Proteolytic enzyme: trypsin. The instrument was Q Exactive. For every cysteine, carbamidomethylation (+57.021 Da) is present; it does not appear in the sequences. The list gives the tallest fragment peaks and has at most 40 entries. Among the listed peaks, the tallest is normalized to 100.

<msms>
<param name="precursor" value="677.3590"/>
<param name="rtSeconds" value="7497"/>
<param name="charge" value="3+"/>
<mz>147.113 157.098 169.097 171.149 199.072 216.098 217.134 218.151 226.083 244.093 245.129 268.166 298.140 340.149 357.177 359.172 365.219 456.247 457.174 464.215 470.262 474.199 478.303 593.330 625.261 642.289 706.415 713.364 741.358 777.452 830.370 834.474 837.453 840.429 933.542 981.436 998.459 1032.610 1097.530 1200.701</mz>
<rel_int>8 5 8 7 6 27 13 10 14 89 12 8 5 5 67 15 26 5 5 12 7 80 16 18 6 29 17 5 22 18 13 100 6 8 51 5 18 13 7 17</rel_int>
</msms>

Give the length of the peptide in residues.
It has 19 residues.

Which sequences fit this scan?
NEIPFNDPAVVGALDIFAK
Chance of being right: 0.99
Not ruled out: nothing close

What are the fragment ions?
y_1 (147.113) | int(VG) (157.098) | int(PA) (169.097) | a_2 (216.098) | int(PF-CO) (217.134) | y_2 (218.151) | b_2-H2O (226.083) | b_2 (244.093) | int(PF) (245.129) | int(PAV) (268.166) | b_3-NH3 (340.149) | b_3 (357.177) | int(PFN) (359.172) | y_3 (365.219) | int(PFND) (474.199) | y_4 (478.303) | y_5 (593.330) | int(PFNDPA) (642.289) | y_6 (706.415) | y_7 (777.452) | b_7 (830.370) | y_8 (834.474) | y_16 2+ (837.453) | y_9 (933.542) | b_9-NH3 (981.436) | b_9 (998.459) | y_10 (1032.610) | b_10 (1097.530) | y_12 (1200.701)

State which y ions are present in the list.
y1, y2, y3, y4, y5, y6, y7, y8, y9, y10, y12 and y16.